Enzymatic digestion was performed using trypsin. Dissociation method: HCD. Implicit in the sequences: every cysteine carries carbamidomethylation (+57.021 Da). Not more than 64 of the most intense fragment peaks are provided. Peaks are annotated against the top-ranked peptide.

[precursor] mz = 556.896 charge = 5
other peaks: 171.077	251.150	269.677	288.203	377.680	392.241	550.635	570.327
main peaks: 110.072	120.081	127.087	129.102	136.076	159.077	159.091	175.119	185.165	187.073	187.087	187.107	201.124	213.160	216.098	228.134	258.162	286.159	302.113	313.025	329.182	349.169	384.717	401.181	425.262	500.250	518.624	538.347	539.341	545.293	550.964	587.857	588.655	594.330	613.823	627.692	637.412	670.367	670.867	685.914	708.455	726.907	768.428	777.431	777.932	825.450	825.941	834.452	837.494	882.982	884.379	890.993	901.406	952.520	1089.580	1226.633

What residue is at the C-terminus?
That is arginine (R).

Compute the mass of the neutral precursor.
Mass (neutral) 2779.444 Da, computed as (m/z − 1.00728) × 5.

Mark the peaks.
imm(H): 110.072
internal TG: 159.077
imm(W): 159.091
y1+: 175.119
internal VL-CO: 185.165
internal GE: 187.073
internal VL: 213.160
internal NT: 216.098
internal LN: 228.134
internal IH: 251.150
a2+: 258.162
y4++: 269.677
b2+: 286.159
y2+: 288.203
internal WD: 302.113
internal LNT: 329.182
b3+: 401.181
y3+: 425.262
b4+: 500.250
y13+++: 518.624
y4+: 538.347
y9++: 545.293
y15+++: 594.330
y10++: 613.823
y5+: 637.412
y11++: 670.367
y11++ isotope: 670.867
y6+: 708.455
y12++: 726.907
y13-H2O++: 768.428
y13++: 777.431
y13++ isotope: 777.932
y14-H2O++: 825.450
y14-NH3++: 825.941
y14++: 834.452
y7+: 837.494
b8-NH3+: 884.379
y15++: 890.993
b8+: 901.406
y8+: 952.520
y9+: 1089.580
y10+: 1226.633

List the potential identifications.
VWDVNTGEVLNTLIHHN(+0.98)EAVLHLR
Assignment confidence: near certain
Alternative assignments: n/a

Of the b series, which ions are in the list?
b2, b3, b4 and b8.

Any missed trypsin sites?
None were missed.